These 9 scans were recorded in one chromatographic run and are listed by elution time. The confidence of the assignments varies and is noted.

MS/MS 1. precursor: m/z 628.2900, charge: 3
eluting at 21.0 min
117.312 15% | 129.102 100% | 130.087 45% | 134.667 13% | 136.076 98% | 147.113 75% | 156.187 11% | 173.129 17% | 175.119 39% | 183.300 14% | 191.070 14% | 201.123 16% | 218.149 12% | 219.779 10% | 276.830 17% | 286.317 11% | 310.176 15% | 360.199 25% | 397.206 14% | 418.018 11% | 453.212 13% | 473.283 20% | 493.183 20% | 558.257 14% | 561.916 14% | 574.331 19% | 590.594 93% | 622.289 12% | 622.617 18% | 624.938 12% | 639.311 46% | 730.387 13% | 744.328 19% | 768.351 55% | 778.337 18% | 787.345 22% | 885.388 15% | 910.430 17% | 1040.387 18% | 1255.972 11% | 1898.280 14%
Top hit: ISCTIANRCH[+15.9949]EGGQSYK (30%)
Assigned peaks:
129.102: y1-H2O
136.076: immonium Y
590.594: y16^3
147.113: y1
768.351: y7
639.311: y6
130.087: y1-NH3
787.345: b15^2
622.617: precursor-NH3^3
778.337: b15-H2O^2
173.129: a2
201.123: b2
310.176: y2
885.388: y16^2
397.206: y3
558.257: b10^2
622.289: precursor-H2O^3

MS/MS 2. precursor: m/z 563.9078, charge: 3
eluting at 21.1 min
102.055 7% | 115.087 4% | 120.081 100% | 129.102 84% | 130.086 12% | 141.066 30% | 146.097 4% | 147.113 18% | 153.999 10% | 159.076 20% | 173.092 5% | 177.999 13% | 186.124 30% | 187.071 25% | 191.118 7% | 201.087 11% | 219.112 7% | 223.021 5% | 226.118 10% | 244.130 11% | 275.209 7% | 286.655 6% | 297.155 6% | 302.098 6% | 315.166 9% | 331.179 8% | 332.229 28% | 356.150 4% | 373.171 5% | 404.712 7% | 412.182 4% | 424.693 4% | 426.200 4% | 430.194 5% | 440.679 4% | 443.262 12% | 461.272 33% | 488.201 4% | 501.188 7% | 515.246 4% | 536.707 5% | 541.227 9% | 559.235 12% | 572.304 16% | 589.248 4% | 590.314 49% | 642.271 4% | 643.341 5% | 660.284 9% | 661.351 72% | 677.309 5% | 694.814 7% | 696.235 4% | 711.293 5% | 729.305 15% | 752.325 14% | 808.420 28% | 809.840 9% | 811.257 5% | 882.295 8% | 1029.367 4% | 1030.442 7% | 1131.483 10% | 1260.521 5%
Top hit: ADDKETC[+119.0041]FAEEGKK (40%)
Assigned peaks:
120.081: immonium F
129.102: y1-H2O
661.351: y6
590.314: y5
461.272: y4
186.124: internal GK
808.420: y7
332.229: y3
187.071: b2
159.076: a2
147.113: y1
572.304: y5-H2O
752.325: y12^2
559.235: b5
130.086: y1-NH3
443.262: y4-H2O
201.087: internal AE
244.130: internal DK
1131.483: y9
660.284: b6
809.840: y13^2
541.227: b5-H2O
315.166: internal EGK
882.295: b7
331.179: y6^2
191.118: internal FA-CO
275.209: y2
404.712: y7^2
219.112: internal FA
102.055: immonium E
694.814: y11^2
1030.442: y8
297.155: internal EGK-H2O
286.655: y5-H2O^2
302.098: b3
430.194: b4
643.341: y6-H2O
1260.521: y10
373.171: internal DKE
173.092: internal AE-CO
488.201: internal DDKE
642.271: b6-H2O
412.182: b4-H2O
1029.367: b8

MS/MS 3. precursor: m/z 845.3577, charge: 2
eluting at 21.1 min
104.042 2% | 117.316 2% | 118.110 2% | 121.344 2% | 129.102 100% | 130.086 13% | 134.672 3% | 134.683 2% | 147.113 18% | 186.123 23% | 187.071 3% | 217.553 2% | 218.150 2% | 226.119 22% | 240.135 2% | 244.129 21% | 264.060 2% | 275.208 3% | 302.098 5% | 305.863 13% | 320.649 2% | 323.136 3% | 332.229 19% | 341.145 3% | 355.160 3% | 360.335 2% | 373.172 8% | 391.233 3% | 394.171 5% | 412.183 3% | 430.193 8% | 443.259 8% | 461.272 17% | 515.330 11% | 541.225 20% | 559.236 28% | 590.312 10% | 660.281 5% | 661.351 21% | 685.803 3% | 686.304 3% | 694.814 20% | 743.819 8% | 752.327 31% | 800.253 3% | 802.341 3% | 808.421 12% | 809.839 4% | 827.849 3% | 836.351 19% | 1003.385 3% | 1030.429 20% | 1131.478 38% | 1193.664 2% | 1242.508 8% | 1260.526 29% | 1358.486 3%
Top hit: ADDKETC[+119.0041]FAEEGKK (40%)
Assigned peaks:
129.102: y1-H2O
1131.478: y9
752.327: y12^2
1260.526: y10
559.236: b5
186.123: internal GK
661.351: y6
244.129: internal DK
694.814: y11^2
1030.429: y8
541.225: b5-H2O
332.229: y3
836.351: precursor-H2O^2
147.113: y1
461.272: y4
130.086: y1-NH3
808.421: y7
590.312: y5
1242.508: y10-H2O
373.172: internal DKE
430.193: b4
743.819: y12-NH3^2
443.259: y4-H2O
660.281: b6
302.098: b3
809.839: y13^2
355.160: internal DKE-H2O
187.071: b2
275.208: y2
412.183: b4-H2O
686.304: y11-NH3^2
1358.486: b11
685.803: y11-H2O^2

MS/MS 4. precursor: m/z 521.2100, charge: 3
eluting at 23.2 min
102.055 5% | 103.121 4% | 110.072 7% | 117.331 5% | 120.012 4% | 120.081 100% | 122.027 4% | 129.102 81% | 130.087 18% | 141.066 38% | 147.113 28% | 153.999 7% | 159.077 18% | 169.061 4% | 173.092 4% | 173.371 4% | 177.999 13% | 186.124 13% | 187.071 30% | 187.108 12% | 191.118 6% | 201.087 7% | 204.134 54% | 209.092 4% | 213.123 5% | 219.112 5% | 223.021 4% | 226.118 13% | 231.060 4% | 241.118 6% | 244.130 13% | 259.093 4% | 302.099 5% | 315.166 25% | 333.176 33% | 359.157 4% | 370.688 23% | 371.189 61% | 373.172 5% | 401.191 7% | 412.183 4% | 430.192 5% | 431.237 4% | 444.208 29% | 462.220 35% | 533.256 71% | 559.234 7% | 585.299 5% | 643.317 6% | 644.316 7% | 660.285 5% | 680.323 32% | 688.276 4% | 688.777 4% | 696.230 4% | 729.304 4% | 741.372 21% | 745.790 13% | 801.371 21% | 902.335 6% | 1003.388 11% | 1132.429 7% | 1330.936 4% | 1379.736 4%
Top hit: ADDKETC[+119.0041]FAEEGK (40%)
Assigned peaks:
120.081: immonium F
129.102: y1-H2O
533.256: y5
204.134: y2
462.220: y4
333.176: y3
680.323: y6
187.071: b2
444.208: y4-H2O
147.113: y1
315.166: y3-H2O
159.077: a2
130.087: y1-NH3
244.130: internal DK
186.124: y2-H2O
745.790: y12^2
187.108: y2-NH3
1003.388: y8
559.234: b5
1132.429: y9
201.087: internal AE
902.335: y7
191.118: internal FA-CO
660.285: b6
430.192: b4
302.099: b3
373.172: internal DKE
219.112: internal FA
102.055: immonium E
688.777: y11^2 isotope
231.060: internal DD
259.093: internal EE
412.183: b4-H2O
173.092: internal AE-CO
359.157: internal DDK
688.276: y11^2
169.061: b2-H2O

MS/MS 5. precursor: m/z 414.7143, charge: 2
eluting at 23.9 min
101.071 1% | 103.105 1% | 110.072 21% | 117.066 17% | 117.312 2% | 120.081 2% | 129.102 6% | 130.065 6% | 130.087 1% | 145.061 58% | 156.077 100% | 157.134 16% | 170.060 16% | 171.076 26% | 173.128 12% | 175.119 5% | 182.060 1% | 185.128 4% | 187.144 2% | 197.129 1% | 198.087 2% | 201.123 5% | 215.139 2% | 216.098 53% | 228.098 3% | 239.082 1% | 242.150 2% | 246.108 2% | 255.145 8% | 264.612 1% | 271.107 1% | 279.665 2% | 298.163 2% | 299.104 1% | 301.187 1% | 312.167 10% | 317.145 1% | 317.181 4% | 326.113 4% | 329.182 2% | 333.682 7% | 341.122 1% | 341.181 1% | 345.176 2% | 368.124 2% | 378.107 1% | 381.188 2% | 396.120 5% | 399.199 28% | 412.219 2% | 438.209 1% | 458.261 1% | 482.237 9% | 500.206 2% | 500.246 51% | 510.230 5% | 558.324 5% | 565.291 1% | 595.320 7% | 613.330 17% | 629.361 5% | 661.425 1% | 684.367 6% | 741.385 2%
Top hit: SGALHSEK (95%)
Assigned peaks:
145.061: b2
216.098: b3
500.246: y4
110.072: immonium H
117.066: a2
613.330: y5
157.134: internal AL-CO
482.237: y4-H2O
595.320: y5-H2O
333.682: y6-H2O^2
129.102: y1-H2O
684.367: y6
185.128: internal AL
345.176: y3-H2O
329.182: b4
298.163: y5-H2O^2
741.385: y7
242.150: internal GAL
198.087: b3-H2O
301.187: a4
130.087: y1-NH3

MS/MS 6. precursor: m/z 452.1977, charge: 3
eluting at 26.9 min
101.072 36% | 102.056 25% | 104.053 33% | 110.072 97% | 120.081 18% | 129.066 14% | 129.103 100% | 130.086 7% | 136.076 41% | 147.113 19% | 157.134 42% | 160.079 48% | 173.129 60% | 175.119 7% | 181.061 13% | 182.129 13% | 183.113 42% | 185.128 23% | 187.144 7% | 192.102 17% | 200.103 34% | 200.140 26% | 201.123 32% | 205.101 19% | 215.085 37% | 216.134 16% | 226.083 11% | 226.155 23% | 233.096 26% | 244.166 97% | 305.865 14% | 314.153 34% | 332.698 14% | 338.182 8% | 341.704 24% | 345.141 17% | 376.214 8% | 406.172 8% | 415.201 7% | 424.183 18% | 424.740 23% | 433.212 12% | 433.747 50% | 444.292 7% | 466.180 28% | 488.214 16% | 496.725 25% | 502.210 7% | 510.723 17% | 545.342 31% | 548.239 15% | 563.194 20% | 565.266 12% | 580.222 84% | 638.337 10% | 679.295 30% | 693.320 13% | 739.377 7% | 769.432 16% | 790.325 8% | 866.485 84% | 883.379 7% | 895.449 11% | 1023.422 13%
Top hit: MTVTDQVNC[+119.0041]PK (40%)
Assigned peaks:
129.103: y1-H2O
244.166: y2
580.222: y4
215.085: b2-H2O
101.072: immonium Q
314.153: b3-H2O
104.053: immonium M
679.295: y5
466.180: y3
233.096: b2
226.155: y2-H2O
563.194: y4-NH3
205.101: a2
147.113: y1
345.141: internal TDQ
548.239: b5
1023.422: y8
433.212: b4
790.325: y6-NH3
415.201: b4-H2O
130.086: y1-NH3

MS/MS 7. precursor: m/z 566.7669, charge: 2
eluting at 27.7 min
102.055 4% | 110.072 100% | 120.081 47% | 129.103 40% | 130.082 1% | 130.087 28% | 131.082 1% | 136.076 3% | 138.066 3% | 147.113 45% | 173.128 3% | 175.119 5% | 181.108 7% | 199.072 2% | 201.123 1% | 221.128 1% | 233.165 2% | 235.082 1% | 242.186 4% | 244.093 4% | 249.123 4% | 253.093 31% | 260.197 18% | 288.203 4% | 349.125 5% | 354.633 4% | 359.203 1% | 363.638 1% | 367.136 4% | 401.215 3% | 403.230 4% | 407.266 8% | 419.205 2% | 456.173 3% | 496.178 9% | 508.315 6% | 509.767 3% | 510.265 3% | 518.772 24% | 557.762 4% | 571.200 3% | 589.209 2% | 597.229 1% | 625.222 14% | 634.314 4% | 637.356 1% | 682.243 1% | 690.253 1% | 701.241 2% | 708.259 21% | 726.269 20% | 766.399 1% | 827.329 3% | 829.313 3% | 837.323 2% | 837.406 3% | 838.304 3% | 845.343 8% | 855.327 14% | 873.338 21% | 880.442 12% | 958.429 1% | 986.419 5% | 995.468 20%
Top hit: HDNEETFLK (99%)
Assigned peaks:
110.072: immonium H
120.081: immonium F
147.113: y1
129.103: y1-H2O
253.093: b2
130.087: y1-NH3
873.338: b7
708.259: b6-H2O
995.468: y8
726.269: b6
260.197: y2
855.327: b7-H2O
625.222: b5
880.442: y7
496.178: b4
845.343: a7
407.266: y3
508.315: y4
349.125: b3-H2O
986.419: b8
244.093: internal NE
242.186: y2-H2O
249.123: internal TF
557.762: precursor-H2O^2
102.055: immonium E
354.633: b6-H2O^2
367.136: b3
235.082: b2-H2O
958.429: a8
597.229: a5
221.128: internal TF-CO
766.399: y6
363.638: b6^2
637.356: y5

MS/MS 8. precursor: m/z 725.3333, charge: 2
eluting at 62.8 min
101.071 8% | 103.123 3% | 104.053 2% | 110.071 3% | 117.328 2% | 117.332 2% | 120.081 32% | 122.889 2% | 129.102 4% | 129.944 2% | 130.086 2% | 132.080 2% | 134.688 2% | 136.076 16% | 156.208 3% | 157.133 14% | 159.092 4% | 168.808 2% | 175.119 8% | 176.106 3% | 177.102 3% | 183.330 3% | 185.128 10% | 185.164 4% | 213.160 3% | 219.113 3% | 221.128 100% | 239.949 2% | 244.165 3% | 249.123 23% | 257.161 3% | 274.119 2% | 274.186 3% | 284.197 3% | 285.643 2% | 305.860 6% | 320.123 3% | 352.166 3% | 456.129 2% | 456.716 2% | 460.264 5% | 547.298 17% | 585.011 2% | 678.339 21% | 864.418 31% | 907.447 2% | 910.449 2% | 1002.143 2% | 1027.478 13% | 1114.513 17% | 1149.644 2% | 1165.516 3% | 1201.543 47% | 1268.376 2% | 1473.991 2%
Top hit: TFSSYWMSWVR (99%)
Assigned peaks:
221.128: a2
1201.543: y9
120.081: immonium F
864.418: y6
249.123: b2
678.339: y5
547.298: y4
1114.513: y8
136.076: immonium Y
1027.478: y7
175.119: y1
460.264: y3
159.092: immonium W
257.161: y2-NH3
274.186: y2
104.053: immonium M
274.119: internal SW

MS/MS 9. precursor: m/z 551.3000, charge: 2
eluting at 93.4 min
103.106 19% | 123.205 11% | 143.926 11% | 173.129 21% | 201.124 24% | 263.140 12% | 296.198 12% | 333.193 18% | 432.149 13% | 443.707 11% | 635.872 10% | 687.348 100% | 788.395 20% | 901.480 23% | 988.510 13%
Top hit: LSLTPEQWK (99%)
Assigned peaks:
687.348: y5
201.124: b2
901.480: y7
173.129: a2
788.395: y6
333.193: y2
988.510: y8
296.198: b3-H2O

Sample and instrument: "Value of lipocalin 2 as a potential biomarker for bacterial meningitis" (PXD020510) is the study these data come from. Organism: Homo sapiens. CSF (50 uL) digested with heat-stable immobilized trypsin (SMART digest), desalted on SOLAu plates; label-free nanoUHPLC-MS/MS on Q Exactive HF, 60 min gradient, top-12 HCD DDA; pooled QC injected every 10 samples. The sample: material: cerebrospinal fluid. Cleavage enzyme: trypsin. Spectra from Q Exactive HF.